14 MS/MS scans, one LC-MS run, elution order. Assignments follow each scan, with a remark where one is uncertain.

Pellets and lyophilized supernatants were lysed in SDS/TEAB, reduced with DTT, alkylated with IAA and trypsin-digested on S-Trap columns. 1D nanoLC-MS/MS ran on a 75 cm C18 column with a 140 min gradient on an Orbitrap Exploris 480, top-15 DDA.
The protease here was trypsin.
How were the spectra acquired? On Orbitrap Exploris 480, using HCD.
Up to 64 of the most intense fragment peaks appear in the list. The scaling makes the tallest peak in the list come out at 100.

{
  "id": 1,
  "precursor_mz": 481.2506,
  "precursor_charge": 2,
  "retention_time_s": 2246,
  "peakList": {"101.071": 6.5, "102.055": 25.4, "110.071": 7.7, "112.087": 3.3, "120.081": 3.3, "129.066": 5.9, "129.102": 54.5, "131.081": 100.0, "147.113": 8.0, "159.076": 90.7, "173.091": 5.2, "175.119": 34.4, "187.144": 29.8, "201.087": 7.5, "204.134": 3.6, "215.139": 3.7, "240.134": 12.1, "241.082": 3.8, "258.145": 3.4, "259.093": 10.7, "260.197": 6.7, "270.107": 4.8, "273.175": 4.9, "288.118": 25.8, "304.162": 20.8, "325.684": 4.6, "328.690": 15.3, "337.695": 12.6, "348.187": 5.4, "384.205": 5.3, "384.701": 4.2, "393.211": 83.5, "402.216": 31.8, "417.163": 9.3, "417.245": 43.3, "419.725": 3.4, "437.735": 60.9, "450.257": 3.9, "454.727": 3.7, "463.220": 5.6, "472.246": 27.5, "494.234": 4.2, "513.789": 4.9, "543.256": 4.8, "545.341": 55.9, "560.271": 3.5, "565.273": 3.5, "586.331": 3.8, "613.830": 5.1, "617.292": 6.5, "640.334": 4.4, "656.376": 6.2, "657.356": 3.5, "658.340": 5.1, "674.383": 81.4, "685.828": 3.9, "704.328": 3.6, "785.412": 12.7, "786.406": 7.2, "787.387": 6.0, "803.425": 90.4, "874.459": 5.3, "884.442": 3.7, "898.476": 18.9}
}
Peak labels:
175.119	y(1) +R
304.162	y(2) +E
417.245	y(3) +I
545.341	y(4) +K
273.175	y(4)^2
674.383	y(5) +E
337.695	y(5)^2
803.425	y(6) +E
402.216	y(6)^2
874.459	y(7) +A
437.735	y(7)^2
159.076	b(2) +SA
288.118	b(3) +E
417.163	b(4) +E
658.340	b(6) +KI
787.387	b(7) +E
656.376	y(5)-H2O
657.356	y(5)-NH3
328.690	y(5)-H2O^2
785.412	y(6)-H2O
786.406	y(6)-NH3
393.211	y(6)-H2O^2
270.107	b(3)-H2O
640.334	b(6)-H2O
131.081	a(2)
472.246	precursor-H2O^2
173.091	internal AE-CO
201.087	internal AE
240.134	internal EK-H2O
241.082	internal EE-H2O
258.145	internal EK
259.093	internal EE
102.055	immonium E
112.087	immonium R-NH3
Peptide: SAEEKIER
Match confidence: secure
Lower-ranked matches: none close
Chemical formula: C39H68N12O16 | Precursor error: -1.0 ppm | Intensity explained: 80%

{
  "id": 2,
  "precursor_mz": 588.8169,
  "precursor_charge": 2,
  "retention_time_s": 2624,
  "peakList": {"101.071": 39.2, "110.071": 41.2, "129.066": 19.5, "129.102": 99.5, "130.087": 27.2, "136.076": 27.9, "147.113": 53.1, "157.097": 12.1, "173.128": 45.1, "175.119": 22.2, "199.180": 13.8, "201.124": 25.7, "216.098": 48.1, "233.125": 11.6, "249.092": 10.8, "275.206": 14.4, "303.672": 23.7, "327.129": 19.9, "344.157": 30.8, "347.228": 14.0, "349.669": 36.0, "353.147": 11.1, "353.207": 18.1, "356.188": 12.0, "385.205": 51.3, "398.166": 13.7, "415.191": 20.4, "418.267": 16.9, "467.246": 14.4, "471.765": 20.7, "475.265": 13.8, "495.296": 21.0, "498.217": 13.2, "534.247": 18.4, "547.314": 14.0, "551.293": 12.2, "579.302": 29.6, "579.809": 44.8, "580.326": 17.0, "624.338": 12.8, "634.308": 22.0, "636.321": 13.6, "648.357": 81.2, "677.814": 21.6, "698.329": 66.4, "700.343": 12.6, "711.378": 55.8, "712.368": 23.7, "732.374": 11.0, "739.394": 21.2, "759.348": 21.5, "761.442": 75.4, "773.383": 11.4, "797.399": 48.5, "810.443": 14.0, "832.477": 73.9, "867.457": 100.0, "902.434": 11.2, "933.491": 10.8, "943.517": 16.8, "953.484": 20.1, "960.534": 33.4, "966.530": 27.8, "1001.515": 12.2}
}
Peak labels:
147.113	y(1) +K
347.228	y(3) +SI
418.267	y(4) +A
547.314	y(5) +E
648.357	y(6) +T
761.442	y(7) +I
832.477	y(8) +A
960.534	y(9) +Q
216.098	b(2) +TN
344.157	b(3) +Q
415.191	b(4) +A
129.102	y(1)-H2O
130.087	y(1)-NH3
943.517	y(9)-NH3
471.765	y(9)-H2O^2
327.129	b(3)-NH3
398.166	b(4)-NH3
579.809	precursor-NH3^2
101.071	immonium Q
Peptide: TNQAITEASIK via the M+1 peak
Match confidence: secure
Lower-ranked matches: none close
Chemical formula: C49H86N14O19 | Intensity explained: 41%

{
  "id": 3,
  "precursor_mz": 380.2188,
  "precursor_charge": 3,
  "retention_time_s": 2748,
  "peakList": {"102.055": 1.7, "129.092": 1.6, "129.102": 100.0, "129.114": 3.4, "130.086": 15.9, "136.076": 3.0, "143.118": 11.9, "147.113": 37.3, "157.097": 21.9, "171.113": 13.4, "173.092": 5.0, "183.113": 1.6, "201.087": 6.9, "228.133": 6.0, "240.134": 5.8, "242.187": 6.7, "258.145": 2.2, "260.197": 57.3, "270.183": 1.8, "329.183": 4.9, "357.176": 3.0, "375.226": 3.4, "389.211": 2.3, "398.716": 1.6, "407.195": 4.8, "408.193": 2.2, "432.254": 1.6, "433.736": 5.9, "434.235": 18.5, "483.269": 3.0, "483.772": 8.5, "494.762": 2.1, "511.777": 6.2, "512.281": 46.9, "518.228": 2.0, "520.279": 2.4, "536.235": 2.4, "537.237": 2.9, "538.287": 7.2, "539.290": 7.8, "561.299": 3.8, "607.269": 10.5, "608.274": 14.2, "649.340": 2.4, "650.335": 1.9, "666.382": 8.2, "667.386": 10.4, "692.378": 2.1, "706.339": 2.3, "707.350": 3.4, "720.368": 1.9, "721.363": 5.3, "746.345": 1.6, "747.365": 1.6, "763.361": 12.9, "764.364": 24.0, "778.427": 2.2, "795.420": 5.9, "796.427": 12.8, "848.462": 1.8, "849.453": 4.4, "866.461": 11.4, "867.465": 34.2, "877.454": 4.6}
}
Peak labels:
147.113	y(1) +K
260.197	y(2) +I
375.226	y(3) +D
538.287	y(4) +Y
666.382	y(5) +K
795.420	y(6) +E
866.461	y(7) +A
433.736	y(7)^2
483.269	y(8)^2 +V
511.777	y(9)^2 +G
171.113	b(2) +LG
270.183	b(3) +V
129.102	y(1)-H2O
130.086	y(1)-NH3
520.279	y(4)-H2O
389.211	y(6)-H2O^2
143.118	a(2)
242.187	a(3)
228.133	internal GVA
329.183	internal AEK
357.176	internal GVAE
407.195	internal KYD
536.235	internal EKYD
102.055	immonium E
136.076	immonium Y
434.235	y(7)^2 13C
483.772	y(8)^2 13C
512.281	y(9)^2 13C
537.237	internal EKYD 13C
539.290	y(4) 13C
667.386	y(5) 13C
796.427	y(6) 13C
867.465	y(7) 13C
Peptide: LGVAEKYDIK via the M+3 peak
Match confidence: secure
Lower-ranked matches: none close
Chemical formula: C52H86N12O16 | Intensity explained: 75%

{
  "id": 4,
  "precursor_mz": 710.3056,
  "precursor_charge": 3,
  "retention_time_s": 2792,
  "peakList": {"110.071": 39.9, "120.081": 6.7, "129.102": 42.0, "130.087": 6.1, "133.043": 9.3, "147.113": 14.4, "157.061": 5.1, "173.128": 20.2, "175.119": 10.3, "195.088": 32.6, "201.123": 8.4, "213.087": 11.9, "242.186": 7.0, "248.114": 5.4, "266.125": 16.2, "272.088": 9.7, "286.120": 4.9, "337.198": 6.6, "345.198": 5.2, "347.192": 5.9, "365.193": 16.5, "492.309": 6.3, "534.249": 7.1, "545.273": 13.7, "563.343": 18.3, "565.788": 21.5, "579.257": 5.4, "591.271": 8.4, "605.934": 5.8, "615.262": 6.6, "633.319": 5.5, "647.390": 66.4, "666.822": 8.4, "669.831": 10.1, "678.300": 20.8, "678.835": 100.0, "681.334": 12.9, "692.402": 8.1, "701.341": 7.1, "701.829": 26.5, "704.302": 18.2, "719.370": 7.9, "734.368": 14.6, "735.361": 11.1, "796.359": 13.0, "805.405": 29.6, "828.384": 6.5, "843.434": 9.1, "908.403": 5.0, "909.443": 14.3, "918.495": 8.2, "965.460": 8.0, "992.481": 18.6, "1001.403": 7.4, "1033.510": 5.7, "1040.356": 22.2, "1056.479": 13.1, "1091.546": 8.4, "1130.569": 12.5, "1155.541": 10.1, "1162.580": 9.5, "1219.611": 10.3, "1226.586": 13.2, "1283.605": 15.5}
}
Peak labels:
147.113	y(1) +K
591.271	y(4) +FC(+57.02)H
719.370	y(5) +K
992.481	y(8) +SSV
545.273	y(9)^2 +P
666.822	y(12)^2 +GGE
735.361	y(13)^2 +H
828.384	y(15)^2 +GE
908.403	y(16)^2 +C(+57.02)
605.934	y(16)^3
1040.356	b(10)
129.102	y(1)-H2O
130.087	y(1)-NH3
286.120	a(3)
704.302	precursor-H2O^3
110.071	immonium H
120.081	immonium F
133.043	immonium C(cam)
Peptide: C(+39.99)GIC(+57.02)GEHGGEPSSVKFC(+57.02)HK
Match confidence: favoured
Lower-ranked matches: none close

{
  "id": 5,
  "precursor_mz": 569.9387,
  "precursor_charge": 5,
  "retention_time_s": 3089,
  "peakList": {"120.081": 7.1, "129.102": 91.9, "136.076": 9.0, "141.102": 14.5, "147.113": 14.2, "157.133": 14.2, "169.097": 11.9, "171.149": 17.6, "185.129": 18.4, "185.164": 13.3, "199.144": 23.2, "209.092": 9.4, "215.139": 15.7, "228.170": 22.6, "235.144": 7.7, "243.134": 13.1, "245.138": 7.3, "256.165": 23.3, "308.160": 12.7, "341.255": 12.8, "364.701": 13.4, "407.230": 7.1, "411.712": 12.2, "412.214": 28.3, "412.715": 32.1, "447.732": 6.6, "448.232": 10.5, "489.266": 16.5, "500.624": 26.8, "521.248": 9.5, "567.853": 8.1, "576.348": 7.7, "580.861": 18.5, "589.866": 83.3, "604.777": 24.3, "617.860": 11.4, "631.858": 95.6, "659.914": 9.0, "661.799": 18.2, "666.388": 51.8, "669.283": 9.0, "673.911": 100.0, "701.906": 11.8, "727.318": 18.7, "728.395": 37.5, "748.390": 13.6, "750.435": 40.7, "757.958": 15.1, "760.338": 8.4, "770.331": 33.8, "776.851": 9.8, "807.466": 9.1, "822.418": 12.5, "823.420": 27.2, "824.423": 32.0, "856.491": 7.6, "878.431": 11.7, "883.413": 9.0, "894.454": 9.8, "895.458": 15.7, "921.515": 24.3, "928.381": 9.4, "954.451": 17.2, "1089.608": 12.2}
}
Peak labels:
147.113	y(1) +K
489.266	y(5)
245.138	y(5)^2
728.395	y(8) +PAA
364.701	y(8)^2
856.491	y(9) +K
576.348	y(12)^2 +PVV
617.860	y(13)^2 +T(-18.01)
666.388	y(14)^2 +P
701.906	y(15)^2 +A
750.435	y(16)^2 +P
500.624	y(16)^3
807.466	y(25)^3
199.144	b(2) +VV
589.866	b(11)^2
673.911	b(13)^2 +PA
757.958	b(15)^2 +PA
129.102	y(1)-H2O
580.861	b(11)-H2O^2
171.149	a(2)
Peptide: VVVKPVTRPTTPAPAPT(-18.01)PVVKPAAPSTGK
Match confidence: uncertain
Lower-ranked matches: none close

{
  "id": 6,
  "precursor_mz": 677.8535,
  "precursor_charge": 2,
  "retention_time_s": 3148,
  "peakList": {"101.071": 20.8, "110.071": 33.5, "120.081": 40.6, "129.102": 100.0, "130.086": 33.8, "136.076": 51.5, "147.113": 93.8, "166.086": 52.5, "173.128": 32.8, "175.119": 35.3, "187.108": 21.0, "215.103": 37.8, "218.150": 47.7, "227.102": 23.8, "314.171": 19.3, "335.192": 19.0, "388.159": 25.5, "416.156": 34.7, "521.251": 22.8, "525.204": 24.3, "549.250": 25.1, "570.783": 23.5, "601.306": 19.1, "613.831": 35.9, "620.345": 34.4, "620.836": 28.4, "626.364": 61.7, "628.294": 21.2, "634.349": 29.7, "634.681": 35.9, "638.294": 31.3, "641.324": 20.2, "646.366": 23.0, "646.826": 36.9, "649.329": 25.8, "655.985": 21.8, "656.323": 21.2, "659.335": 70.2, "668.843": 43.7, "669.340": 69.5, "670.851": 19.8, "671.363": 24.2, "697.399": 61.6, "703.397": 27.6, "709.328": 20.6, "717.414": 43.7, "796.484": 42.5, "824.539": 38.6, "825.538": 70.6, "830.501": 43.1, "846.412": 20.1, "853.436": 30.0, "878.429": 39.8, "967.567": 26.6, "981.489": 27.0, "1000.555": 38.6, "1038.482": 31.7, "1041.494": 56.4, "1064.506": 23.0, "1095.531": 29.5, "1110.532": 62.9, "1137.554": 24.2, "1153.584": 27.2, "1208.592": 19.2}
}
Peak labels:
147.113	y(1) +K
218.150	y(2) +A
646.366	y(6)
717.414	y(7) +A
830.501	y(8) +L
967.567	y(9) +H
620.345	y(12)^2 +GNT
525.204	b(5)
638.294	b(6) +L
709.328	b(7) +A
1038.482	b(10) +LSE
1137.554	b(11) +V
1208.592	b(12) +A
129.102	y(1)-H2O
130.086	y(1)-NH3
668.843	precursor-H2O^2
669.340	precursor-NH3^2
110.071	immonium H
Peptide: N(+0.98)GNTHLALSEVAK
Match confidence: favoured
Lower-ranked matches: NGN(+0.98)THLALSEVAK - outside chance

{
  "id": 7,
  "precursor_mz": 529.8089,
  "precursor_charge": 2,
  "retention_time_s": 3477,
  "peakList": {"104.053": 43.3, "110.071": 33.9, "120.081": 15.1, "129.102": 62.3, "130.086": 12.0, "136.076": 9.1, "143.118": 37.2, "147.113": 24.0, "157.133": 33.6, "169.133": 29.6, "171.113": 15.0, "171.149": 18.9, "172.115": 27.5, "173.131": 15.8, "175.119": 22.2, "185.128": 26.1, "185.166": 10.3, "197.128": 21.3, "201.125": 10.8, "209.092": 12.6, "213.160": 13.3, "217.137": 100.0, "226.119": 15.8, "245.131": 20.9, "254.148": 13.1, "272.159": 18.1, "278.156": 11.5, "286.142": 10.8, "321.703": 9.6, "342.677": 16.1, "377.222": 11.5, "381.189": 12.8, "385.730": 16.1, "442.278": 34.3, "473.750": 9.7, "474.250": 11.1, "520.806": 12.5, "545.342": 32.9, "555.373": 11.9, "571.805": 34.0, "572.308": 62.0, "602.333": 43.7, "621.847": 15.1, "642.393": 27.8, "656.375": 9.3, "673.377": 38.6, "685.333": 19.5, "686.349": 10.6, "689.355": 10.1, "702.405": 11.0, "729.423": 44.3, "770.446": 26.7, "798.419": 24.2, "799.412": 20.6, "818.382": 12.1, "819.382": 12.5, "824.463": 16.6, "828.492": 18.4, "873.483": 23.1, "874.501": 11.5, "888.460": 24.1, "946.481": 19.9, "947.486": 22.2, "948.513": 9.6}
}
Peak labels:
147.113	y(1) +K
377.222	y(3) +MV
602.333	y(6) +PGA
673.377	y(7) +A
873.483	y(9) +SI
185.128	b(2) +LA
272.159	b(3) +S
129.102	y(1)-H2O
130.086	y(1)-NH3
254.148	b(3)-H2O
157.133	a(2)
226.119	internal APG
104.053	immonium M
Peptide: LASIAPGAMVK via the M+1 peak
Match confidence: secure
Lower-ranked matches: none close
Chemical formula: C47H84N12O13S | Intensity explained: 26%

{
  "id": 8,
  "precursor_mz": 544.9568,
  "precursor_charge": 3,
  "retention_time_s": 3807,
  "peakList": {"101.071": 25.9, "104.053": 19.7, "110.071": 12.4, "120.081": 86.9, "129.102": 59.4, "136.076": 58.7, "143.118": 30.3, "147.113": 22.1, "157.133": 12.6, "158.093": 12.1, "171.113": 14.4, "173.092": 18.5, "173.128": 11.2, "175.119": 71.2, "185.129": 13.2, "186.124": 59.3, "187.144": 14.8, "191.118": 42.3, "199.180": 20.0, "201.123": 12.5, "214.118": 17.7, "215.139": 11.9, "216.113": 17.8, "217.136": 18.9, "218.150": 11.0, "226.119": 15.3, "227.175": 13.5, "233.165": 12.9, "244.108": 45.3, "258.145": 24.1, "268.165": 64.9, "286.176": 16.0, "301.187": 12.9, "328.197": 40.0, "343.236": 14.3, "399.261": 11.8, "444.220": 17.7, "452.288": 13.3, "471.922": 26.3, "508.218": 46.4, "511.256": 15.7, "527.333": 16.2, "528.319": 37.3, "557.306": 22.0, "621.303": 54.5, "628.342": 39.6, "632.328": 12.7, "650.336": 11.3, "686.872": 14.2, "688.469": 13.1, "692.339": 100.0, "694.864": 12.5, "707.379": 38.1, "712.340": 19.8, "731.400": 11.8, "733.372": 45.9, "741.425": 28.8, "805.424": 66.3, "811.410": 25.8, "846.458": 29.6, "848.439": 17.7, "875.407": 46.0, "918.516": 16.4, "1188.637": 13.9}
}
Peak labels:
147.113	y(1) +K
1188.637	y(10)
707.379	y(12)^2 +PQ
471.922	y(12)^3
444.220	b(4)
129.102	y(1)-H2O
557.306	y(9)-H2O^2
650.336	y(11)-NH3^2
712.340	b(7)-NH3
191.118	a(2)
101.071	immonium Q
104.053	immonium M
120.081	immonium F
Peptide: AFPQGEVMQEVIRK via the M+1 peak
Match confidence: outside chance
Lower-ranked matches: LTGTAEDALKQIDEK via the M+1 peak - outside chance

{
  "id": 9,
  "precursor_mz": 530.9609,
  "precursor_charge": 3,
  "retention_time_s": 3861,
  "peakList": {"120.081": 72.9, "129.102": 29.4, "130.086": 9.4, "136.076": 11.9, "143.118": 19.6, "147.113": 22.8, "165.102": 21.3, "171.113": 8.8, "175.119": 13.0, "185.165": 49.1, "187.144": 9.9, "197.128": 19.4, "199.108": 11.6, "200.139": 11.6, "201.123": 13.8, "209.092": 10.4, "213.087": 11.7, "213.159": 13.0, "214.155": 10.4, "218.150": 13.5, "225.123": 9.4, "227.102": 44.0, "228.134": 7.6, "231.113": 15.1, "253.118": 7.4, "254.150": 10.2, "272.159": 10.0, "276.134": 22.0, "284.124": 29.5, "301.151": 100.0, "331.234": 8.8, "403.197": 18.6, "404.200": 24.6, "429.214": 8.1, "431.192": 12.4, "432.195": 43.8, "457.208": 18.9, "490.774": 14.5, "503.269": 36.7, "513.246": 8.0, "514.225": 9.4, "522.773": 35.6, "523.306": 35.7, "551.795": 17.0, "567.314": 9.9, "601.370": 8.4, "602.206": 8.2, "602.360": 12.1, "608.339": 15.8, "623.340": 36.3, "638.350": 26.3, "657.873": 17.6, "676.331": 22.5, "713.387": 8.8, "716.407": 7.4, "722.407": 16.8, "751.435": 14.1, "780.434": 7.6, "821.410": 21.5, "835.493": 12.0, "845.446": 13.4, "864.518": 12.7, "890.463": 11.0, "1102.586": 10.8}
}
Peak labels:
175.119	y(1) +R
602.360	y(5)
716.407	y(6) +N
845.446	y(7) +E
1102.586	y(10) +SAV
551.795	y(10)^2
608.339	y(11)^2 +L
657.873	y(12)^2 +V
276.134	b(2) +FQ
713.387	y(13)-NH3^2
254.150	internal LSA-H2O
272.159	internal LSA
120.081	immonium F
Peptide: FQVLSAVENKELGR via the M+1 peak
Match confidence: probable
Lower-ranked matches: none close
Chemical formula: C70H116N20O22 | Intensity explained: 19%

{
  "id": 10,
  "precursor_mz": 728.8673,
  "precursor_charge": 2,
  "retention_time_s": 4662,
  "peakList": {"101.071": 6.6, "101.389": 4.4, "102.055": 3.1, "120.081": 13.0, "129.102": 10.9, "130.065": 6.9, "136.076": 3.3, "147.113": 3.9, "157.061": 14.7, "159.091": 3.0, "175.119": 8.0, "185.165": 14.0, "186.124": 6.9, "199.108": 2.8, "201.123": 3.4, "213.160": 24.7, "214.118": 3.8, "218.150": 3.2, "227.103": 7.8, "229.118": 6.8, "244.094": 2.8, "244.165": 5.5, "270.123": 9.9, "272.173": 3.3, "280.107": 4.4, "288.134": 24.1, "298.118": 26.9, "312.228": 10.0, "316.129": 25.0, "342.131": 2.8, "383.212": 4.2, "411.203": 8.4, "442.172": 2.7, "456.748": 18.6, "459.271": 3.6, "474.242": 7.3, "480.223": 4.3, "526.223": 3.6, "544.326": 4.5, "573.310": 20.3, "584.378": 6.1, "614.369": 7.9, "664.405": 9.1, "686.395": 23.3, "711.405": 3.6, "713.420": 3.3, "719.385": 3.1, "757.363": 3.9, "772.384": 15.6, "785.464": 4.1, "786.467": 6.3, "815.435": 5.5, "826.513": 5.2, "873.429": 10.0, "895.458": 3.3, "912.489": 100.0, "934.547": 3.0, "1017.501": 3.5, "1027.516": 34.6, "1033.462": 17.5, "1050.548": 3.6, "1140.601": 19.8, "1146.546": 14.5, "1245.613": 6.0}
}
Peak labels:
175.119	y(1) +R
459.271	y(4) +AVN
573.310	y(5) +N
686.395	y(6) +I
815.435	y(7) +E
912.489	y(8) +P
456.748	y(8)^2
1027.516	y(9) +D
1140.601	y(10) +L
316.129	b(2) +EW
895.458	y(8)-NH3
298.118	b(2)-H2O
411.203	b(3)-H2O
102.055	a(1)
288.134	a(2)
186.124	internal VN-CO
199.108	internal PE-CO
201.123	internal LD-CO
214.118	internal VN
227.103	internal PE
229.118	internal LD
342.131	internal DPE
159.091	immonium W
Peptide: EWLDPEINAVNR via the M+1 peak
Match confidence: secure
Lower-ranked matches: none close
Chemical formula: C64H98N18O21 | Intensity explained: 55%

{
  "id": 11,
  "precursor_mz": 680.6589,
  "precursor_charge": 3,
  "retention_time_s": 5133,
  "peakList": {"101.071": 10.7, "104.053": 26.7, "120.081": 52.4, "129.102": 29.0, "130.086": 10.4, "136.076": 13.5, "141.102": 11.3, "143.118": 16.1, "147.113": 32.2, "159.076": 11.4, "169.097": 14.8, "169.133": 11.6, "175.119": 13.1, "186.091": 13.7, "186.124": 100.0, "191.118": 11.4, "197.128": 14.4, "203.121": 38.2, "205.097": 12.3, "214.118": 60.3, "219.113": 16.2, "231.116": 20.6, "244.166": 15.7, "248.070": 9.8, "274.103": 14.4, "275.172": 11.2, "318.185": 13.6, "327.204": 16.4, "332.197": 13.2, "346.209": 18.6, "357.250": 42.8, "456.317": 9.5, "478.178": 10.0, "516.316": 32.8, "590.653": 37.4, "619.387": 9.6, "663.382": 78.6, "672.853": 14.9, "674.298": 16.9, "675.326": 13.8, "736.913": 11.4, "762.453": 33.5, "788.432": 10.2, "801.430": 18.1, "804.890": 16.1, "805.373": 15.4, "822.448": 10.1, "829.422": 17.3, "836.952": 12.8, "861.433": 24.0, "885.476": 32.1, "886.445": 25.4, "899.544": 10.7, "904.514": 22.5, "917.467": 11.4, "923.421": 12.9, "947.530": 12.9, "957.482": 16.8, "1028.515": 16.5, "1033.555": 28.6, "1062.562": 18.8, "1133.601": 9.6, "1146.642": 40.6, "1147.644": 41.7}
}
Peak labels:
147.113	y(1) +K
275.172	y(2) +Q
346.209	y(3) +A
516.316	y(5) +GL
663.382	y(6) +F
332.197	y(6)^2
762.453	y(7) +V
947.530	y(9) +GQ
1062.562	y(10) +D
1133.601	y(11) +A
861.433	y(16)^2
231.116	b(2) +MV
478.178	b(4) +SC(+57.02)
674.298	b(6) +PV
129.102	y(1)-H2O
130.086	y(1)-NH3
203.121	a(2)
101.071	immonium Q
104.053	immonium M
120.081	immonium F
Peptide: MVSC(+57.02)PVMTADGQVFGLAQK via the M+1 peak
Match confidence: probable
Lower-ranked matches: none close
Chemical formula: C87H143N23O27S3 | Intensity explained: 36%

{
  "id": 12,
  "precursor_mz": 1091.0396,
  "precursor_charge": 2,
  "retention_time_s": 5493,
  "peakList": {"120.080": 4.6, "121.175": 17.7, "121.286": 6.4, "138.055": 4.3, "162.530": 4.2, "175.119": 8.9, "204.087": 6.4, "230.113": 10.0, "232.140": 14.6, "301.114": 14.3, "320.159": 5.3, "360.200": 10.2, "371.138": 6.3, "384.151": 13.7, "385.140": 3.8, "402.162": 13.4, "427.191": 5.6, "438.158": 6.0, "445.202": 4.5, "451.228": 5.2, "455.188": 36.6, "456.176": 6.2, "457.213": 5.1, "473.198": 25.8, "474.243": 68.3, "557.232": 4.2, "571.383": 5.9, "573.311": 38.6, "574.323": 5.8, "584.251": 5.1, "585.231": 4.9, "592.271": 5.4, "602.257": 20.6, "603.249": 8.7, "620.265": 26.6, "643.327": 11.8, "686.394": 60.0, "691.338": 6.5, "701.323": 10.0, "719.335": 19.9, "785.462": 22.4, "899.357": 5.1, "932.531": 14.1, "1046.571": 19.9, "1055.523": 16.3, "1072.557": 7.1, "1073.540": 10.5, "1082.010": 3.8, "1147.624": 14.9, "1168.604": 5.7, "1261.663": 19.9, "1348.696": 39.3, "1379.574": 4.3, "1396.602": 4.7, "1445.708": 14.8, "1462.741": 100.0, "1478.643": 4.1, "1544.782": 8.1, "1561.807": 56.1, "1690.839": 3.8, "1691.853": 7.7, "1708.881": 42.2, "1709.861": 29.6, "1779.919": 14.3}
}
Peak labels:
175.119	y(1) +R
232.140	y(2) +G
360.200	y(3) +Q
474.243	y(4) +N
573.311	y(5) +V
686.394	y(6) +L
785.462	y(7) +V
932.531	y(8) +F
1046.571	y(9) +N
1147.624	y(10) +T
1261.663	y(11) +N
1348.696	y(12) +S
1462.741	y(13) +N
1561.807	y(14) +V
1708.881	y(15) +F
1779.919	y(16) +A
301.114	b(3) +N(+0.98)GQ
402.162	b(4) +T
473.198	b(5) +A
620.265	b(6) +F
719.335	b(7) +V
1396.602	b(13)
457.213	y(4)-NH3
1445.708	y(13)-NH3
1544.782	y(14)-NH3
1691.853	y(15)-NH3
384.151	b(4)-H2O
455.188	b(5)-H2O
456.176	b(5)-NH3
602.257	b(6)-H2O
701.323	b(7)-H2O
1379.574	b(13)-NH3
1478.643	b(14)-NH3
445.202	a(5)
592.271	a(6)
691.338	a(7)
230.113	internal QT
320.159	internal TAF
120.080	immonium F
Peptide: N(+0.98)GQTAFVNSNTNFVLVNQGR
Match confidence: probable
Lower-ranked matches: none close
Chemical formula: C93H145N29O32 | Precursor error: +1.7 ppm | Intensity explained: 81%

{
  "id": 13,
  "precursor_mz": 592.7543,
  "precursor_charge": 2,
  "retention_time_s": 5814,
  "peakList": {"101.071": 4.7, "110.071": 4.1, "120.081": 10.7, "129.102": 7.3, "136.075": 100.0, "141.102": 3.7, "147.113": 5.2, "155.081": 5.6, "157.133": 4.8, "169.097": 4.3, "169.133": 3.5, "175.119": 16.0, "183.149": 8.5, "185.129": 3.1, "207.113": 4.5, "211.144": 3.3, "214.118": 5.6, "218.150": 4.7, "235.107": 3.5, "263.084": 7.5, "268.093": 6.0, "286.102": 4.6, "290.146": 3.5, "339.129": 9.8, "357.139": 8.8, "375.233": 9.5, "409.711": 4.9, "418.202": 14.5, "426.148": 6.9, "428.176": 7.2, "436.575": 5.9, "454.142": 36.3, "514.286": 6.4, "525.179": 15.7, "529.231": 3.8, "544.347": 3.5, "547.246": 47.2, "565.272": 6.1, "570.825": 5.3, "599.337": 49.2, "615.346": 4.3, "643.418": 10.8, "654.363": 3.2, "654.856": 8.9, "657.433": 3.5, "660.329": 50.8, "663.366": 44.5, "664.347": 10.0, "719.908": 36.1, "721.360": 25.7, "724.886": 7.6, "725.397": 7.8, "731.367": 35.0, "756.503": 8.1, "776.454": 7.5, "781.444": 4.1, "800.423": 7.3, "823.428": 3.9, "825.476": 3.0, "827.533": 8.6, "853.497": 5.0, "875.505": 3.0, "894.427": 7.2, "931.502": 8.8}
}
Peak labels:
175.119	y(1) +R
290.146	y(2) +D
418.202	y(3) +Q
547.246	y(4) +E
660.329	y(5) +L
731.367	y(6) +A
894.427	y(7) +Y
454.142	b(3) +C(+39.99)FY
525.179	b(4) +A
529.231	y(4)-H2O
263.084	a(2)
426.148	a(3)
157.133	internal AL-CO
185.129	internal AL
207.113	internal YA-CO
235.107	internal YA
101.071	immonium Q
120.081	immonium F
136.075	immonium Y
Peptide: C(+39.99)FYALEQDR
Match confidence: favoured
Lower-ranked matches: none close

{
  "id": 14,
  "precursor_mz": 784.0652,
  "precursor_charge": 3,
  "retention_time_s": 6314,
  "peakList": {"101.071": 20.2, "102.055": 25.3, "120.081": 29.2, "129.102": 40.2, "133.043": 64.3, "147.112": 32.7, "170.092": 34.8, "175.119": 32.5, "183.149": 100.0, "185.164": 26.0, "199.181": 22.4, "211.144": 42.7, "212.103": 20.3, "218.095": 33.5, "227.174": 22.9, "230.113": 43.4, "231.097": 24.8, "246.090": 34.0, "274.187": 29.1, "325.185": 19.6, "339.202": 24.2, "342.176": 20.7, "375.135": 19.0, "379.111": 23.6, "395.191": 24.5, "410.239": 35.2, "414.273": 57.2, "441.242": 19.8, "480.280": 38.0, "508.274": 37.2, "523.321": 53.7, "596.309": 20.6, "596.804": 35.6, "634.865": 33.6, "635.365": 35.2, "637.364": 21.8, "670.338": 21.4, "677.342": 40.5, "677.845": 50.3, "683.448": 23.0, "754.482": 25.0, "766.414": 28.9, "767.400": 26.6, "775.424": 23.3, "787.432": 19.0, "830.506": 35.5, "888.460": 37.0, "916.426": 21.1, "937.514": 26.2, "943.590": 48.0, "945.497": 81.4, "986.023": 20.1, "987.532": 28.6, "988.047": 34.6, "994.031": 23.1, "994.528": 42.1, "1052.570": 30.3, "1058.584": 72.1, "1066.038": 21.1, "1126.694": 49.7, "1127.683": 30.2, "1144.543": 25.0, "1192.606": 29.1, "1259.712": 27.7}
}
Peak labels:
147.112	y(1) +K
830.506	y(8)
943.590	y(9) +L
937.514	y(17)^2
986.023	y(18)^2 +P
1066.038	y(19)^2 +C(+57.02)
379.111	b(3) +M(+15.99)AC(+57.02)
129.102	y(1)-H2O
101.071	immonium Q
102.055	immonium E
133.043	immonium C(cam)
Peptide: M(+15.99)AC(+57.02)PDMTLEQNVLSALGQVKK via the M+1 peak
Match confidence: uncertain
Lower-ranked matches: MAC(+57.02)PDM(+15.99)TLEQNVLSALGQVKK via the M+1 peak - outside chance